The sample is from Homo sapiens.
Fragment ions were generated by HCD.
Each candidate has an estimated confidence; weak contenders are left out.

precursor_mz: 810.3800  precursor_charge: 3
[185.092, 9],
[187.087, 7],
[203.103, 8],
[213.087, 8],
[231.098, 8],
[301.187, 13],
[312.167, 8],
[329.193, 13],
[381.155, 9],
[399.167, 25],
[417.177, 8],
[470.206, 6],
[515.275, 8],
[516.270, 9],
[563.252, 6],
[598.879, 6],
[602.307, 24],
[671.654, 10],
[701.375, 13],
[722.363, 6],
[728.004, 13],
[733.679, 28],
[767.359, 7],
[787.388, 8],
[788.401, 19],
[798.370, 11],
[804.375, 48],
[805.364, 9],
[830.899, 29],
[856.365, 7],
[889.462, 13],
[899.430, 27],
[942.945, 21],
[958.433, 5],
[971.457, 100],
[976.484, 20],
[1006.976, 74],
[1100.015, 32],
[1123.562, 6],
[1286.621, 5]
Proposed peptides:
- ETWAGSHSMRYFSTSVSWPGR	99%
Modified residues: none
Mass error: +6.7 ppm
Observed mass: 2428.118 Da
Matched peaks: a2 203.103, b2-H2O 213.087, b2 231.098, y3-NH3 312.167, y3 329.193, b3-H2O 399.167, b3 417.177, b4-H2O 470.206, y4 515.275, b10-H2O 2+ 563.252, y5 602.307, y18 3+ 671.654, y6 701.375, y19 3+ 733.679, y20 3+ 767.359, y13 2+ 787.388, y7 788.401, precursor-H2O 3+ 804.375, y14 2+ 830.899, b8 856.365, y8 889.462, y15 2+ 899.430, y16 2+ 942.945, y17 2+ 971.457, y9 976.484, y18 2+ 1006.976, y19 2+ 1100.015, y10 1123.562, y11 1286.621